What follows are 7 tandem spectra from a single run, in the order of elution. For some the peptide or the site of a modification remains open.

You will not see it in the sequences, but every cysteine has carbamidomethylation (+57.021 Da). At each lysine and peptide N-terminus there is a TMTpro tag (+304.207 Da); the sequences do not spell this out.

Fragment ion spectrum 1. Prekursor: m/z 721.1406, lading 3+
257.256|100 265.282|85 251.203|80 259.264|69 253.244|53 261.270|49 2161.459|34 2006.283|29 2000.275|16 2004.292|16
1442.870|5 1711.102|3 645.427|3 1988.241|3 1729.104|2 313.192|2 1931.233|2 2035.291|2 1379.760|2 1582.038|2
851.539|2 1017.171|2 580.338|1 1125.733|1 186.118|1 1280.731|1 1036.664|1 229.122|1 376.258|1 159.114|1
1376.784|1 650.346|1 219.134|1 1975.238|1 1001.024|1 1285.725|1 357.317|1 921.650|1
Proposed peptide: ALKDKIEK, very likely, 90%
Bonds covered: 5 of 7
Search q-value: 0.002
From protein: Endoplasmin (Hsp90b1, G3HQM6)
Identified fragments: 376.258 (b1), 921.650 (b3), 1036.664 (b4), 1125.733 (y4), 1582.038 (b6), 1711.102 (b7)

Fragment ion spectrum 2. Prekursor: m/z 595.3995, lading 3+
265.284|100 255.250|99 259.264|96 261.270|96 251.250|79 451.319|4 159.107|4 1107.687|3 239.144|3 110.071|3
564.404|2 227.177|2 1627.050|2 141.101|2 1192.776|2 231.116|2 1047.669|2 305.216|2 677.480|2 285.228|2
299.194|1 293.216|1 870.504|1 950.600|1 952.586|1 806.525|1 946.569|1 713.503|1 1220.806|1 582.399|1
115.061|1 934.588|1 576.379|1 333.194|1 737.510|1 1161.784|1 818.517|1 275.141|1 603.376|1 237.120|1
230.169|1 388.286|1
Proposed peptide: KLQELIK, toss-up, 45% / KLQELLK, toss-up, 45%
Identified fragments (best match): 451.319 (y1), 564.404 (y2), 677.480 (y3), 737.510 (b1), 806.525 (y4), 934.588 (y5), 1047.669 (y6), 1107.687 (b4), 1220.806 (b5)

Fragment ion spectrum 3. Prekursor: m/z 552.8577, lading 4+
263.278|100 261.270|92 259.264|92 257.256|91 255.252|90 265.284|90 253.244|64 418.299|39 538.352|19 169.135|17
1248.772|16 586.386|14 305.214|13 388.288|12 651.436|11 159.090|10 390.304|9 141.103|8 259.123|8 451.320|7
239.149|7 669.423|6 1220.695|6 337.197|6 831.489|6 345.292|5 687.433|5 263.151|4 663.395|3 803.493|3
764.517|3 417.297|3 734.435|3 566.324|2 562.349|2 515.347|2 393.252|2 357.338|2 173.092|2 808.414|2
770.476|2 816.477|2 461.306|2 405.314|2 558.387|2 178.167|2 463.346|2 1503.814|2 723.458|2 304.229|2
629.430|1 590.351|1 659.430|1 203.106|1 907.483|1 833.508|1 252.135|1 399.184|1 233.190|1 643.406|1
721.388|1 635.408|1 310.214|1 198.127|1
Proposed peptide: LPATEKPVLLSK, near certain, 99%
Bonds covered: 10 of 11
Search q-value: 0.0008
Identified fragments: 305.214 (tag ion), 390.304 (a1), 418.299 (b1), 451.320 (y1), 515.347 (b2), 538.352 (y2), 558.387 (a3), 586.386 (b3), 651.436 (y3), 669.423 (b4-H2O), 687.433 (b4), 764.517 (y4), 770.476 (b9-H2O++), 803.493 (y9-NH3++), 816.477 (b5), 1248.772 (b6)

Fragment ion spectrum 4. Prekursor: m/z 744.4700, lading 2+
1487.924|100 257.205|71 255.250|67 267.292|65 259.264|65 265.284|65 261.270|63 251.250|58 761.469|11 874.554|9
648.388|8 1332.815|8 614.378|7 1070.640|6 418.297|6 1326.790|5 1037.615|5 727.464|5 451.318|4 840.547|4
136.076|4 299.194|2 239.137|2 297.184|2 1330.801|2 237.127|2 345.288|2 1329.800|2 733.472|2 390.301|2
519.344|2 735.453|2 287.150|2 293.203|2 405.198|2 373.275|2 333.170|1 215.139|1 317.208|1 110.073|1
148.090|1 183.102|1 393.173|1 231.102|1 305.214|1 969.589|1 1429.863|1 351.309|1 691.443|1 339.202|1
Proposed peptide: ITELLYK, very likely, 90%
Bonds covered: 6 of 6
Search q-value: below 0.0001
From protein: Leucine-rich PPR motif-containing protein, mitochondrial (Lrpprc, G3GV47)
Identified fragments: 136.076 (immonium Y), 305.214 (tag ion), 390.301 (a1), 418.297 (b1), 451.318 (y1), 519.344 (b2), 614.378 (y2), 648.388 (b3), 727.464 (y3), 733.472 (a4), 761.469 (b4), 840.547 (y4), 874.554 (b5), 969.589 (y5), 1037.615 (b6), 1070.640 (y6), 1487.924 (p)

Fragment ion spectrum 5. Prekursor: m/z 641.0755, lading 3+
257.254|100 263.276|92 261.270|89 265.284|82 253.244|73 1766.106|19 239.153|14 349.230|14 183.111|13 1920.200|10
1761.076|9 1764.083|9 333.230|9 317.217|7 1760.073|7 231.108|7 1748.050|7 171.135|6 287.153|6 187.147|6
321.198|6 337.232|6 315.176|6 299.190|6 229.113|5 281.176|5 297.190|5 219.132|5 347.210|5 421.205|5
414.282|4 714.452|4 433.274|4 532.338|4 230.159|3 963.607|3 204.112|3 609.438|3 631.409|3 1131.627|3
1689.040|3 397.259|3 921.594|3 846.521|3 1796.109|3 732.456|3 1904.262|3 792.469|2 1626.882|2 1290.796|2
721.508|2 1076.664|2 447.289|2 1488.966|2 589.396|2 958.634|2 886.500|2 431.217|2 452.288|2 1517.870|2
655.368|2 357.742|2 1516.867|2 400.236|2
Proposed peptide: QVVTLLNELKR, very likely, 90%
Bonds covered: 6 of 10
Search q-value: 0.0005
Identified fragments: 433.274 (b1), 532.338 (b2), 631.409 (b3), 714.452 (b4-H2O), 732.456 (b4), 958.634 (b6), 963.607 (y5), 1076.664 (y6), 1290.796 (y8), 1488.966 (y10)

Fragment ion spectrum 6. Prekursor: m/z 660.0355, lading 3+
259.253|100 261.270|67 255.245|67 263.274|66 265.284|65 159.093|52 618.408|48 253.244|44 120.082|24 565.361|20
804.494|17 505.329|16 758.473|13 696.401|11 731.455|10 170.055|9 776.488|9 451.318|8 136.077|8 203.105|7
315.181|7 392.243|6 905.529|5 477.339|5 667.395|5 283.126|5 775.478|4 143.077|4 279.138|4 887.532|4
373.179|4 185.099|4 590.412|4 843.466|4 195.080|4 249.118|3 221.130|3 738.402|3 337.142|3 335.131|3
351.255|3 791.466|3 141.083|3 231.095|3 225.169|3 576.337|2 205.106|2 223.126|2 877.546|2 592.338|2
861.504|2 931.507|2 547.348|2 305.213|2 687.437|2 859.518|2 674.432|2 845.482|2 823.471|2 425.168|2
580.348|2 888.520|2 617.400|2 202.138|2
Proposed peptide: SLLWTETFMNK, near certain, 99%
Bonds covered: 9 of 10
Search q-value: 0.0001
Identified fragments: 120.082 (immonium F), 159.093 (immonium W), 305.213 (tag ion), 392.243 (b1), 451.318 (y1), 477.339 (a2), 505.329 (b2), 547.348 (y2-H2O), 565.361 (y2), 590.412 (a3), 618.408 (b3), 696.401 (y3), 804.494 (b4), 843.466 (y4), 877.546 (a5), 887.532 (b5-H2O), 905.529 (b5)

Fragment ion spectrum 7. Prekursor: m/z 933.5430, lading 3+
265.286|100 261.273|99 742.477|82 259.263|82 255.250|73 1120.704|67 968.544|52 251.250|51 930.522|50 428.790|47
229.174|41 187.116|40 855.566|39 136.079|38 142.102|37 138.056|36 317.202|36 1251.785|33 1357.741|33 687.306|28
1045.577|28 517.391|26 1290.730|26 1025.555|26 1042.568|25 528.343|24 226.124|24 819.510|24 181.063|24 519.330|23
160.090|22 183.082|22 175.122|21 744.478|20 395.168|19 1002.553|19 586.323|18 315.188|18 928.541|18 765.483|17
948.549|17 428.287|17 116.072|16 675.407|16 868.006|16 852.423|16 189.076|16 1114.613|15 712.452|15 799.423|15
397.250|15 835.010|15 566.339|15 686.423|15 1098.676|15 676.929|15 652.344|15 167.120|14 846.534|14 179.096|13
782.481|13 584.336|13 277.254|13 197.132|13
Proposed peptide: VLPQLISTITASVQNPALCLVTR, toss-up, 60%
Identified fragments: 175.122 (y1), 586.323 (y10++), 742.477 (b4), 855.566 (b5), 1025.555 (y9-H2O), 1251.785 (b9-H2O), 1357.741 (y12)

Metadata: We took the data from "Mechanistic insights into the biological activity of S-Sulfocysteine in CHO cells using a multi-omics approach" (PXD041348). Taxon: Cricetulus griseus. Sample conditions: run type: fraction series; strain: CHO-K1 GS; material: cells; extract: tryptic peptides, high pH reversed-phase fraction; fraction: fraction 4. Proteolytic enzyme: trypsin. MS used: timsTOF Pro.